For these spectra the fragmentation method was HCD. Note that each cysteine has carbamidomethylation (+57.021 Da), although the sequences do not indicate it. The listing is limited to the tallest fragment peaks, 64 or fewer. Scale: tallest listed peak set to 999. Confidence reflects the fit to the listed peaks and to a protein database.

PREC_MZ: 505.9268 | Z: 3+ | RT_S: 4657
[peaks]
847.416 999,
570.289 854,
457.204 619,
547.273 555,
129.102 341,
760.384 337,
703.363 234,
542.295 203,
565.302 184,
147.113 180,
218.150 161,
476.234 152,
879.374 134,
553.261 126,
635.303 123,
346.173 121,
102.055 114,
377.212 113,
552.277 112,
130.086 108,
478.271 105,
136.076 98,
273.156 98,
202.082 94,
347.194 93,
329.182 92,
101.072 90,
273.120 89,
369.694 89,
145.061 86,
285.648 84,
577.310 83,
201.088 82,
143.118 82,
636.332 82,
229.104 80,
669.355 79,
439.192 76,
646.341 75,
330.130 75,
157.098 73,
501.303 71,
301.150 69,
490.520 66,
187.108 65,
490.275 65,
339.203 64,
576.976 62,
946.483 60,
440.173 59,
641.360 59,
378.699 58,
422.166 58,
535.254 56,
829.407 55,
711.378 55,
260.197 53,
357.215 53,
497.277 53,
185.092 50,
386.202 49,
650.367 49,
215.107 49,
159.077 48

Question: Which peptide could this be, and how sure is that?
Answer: PSSGQLVSGGVAEEAK
Certainty: 99%
Competing matches: none

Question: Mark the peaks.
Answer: immonium Q (101.072) | immonium E (102.055) | y1-H2O (129.102) | y1-NH3 (130.086) | internal SG (145.061) | y1 (147.113) | a2 (157.098) | b2 (185.092) | internal VS (187.108) | internal AE (201.088) | internal SGG (202.082) | y2 (218.150) | internal SGQ (273.120) | internal VSGG (301.150) | y3-H2O (329.182) | internal AEE (330.130) | y3 (347.194) | internal LVSG (357.215) | internal SGQL (386.202) | b5-H2O (439.192) | b5-NH3 (440.173) | b5 (457.204) | y4 (476.234) | a6 (542.295) | y5 (547.273) | b6-H2O (552.277) | b6-NH3 (553.261) | b6 (570.289) | a7 (641.360) | y6 (646.341) | b7 (669.355) | y7 (703.363) | y8 (760.384) | y9-H2O (829.407) | y9 (847.416) | y10 (946.483)

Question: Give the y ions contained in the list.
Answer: y1, y2, y3, y4, y5, y6, y7, y8, y9 and y10.

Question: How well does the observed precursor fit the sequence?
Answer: Computed m/z 505.9265, giving +0.6 ppm error.

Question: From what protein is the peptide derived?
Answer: 2-iminobutanoate/2-iminopropanoate deaminase (RIDA, P52758), residues 41 to 56.